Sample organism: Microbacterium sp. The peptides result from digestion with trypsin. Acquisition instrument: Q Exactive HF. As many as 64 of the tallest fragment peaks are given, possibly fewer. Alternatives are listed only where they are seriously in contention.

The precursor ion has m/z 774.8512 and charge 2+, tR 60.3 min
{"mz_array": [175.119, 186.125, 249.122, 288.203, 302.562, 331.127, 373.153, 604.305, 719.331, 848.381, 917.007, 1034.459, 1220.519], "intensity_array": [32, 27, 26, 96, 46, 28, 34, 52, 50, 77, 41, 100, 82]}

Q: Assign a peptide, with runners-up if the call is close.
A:
1. ISQDAWEDGGSDLR, probability 99%

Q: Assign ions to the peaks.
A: {"175.119": "y1", "288.203": "y2", "331.127": "SQD internal", "373.153": "DAW internal", "604.305": "y6", "719.331": "y7", "848.381": "y8", "1034.459": "y9", "1220.519": "y11"}

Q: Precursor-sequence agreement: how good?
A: Expected m/z 774.8499; deviation +1.7 ppm.

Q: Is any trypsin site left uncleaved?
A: No missed sites.